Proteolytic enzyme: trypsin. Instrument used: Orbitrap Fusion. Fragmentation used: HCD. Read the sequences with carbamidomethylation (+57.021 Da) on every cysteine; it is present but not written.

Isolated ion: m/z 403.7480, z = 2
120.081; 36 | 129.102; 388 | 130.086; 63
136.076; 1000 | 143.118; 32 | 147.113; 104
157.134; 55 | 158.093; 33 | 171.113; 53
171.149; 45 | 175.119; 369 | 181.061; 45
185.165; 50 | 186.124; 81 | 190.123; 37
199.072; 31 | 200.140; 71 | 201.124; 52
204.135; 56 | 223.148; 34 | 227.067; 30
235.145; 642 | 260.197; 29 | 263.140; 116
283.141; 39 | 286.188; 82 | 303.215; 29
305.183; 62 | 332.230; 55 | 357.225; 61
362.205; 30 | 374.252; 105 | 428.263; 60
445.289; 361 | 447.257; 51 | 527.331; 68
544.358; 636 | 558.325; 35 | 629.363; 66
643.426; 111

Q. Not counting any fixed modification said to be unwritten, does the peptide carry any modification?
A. No modifications to list.

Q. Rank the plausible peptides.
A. YVVAAKR (prob. 0.99)

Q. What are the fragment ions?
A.
ion	m/z
imm. Y	136.076
a2+	235.145
y5+	544.358
y1+	175.119
y4+	445.289
b2+	263.140
y6+	643.426
y3+	374.252
y2-NH3+	286.188
internal-AK	200.140
y5-NH3+	527.331
y3-NH3+	357.225
y4-NH3+	428.263
internal-VA	171.113
y4++	223.148
y1-NH3+	158.093
internal-VA-CO	143.118
b3+	362.205
y2+	303.215

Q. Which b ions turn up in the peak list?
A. b2 and b3.

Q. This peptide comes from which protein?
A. Acetyl-CoA C-acetyltransferase (atoB, D5RE94), residues 5 to 11.